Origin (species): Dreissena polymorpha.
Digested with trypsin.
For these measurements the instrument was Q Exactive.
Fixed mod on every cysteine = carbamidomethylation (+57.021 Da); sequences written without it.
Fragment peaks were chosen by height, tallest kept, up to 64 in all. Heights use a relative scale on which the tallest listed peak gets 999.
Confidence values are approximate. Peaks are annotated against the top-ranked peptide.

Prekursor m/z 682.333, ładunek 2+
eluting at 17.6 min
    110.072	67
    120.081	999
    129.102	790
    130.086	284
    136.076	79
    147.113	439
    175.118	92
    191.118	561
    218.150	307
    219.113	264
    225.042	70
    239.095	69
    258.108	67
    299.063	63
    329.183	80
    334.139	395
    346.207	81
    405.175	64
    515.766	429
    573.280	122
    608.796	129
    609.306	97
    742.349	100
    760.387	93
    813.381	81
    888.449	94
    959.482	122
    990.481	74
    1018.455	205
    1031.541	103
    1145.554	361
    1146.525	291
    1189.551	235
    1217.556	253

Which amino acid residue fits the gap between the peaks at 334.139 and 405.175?
For a gap of 71.036, the match is alanine (A), with residue mass 71.037.

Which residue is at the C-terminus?
K, that is, lysine.

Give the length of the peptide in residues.
12 residues.

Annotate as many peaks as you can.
{"imm(F)": 120.08, "y1-18": 129.10, "a2": 191.12, "y1": 147.11, "y9^2": 515.77, "b3": 334.14, "y10": 1145.55, "y2": 218.15, "b10": 1146.53, "y1-17": 130.09, "b2": 219.11, "b11": 1217.56, "a11": 1189.55, "b9": 1018.46, "y11^2": 608.80, "y10^2": 573.28, "y8": 959.48, "b7-18": 742.35, "y7": 888.45, "y3": 346.21, "y3-17": 329.18, "int EQ": 258.11, "b4": 405.18}

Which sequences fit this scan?
FADAAQREEQAK
Confidence in the match: secure, 99%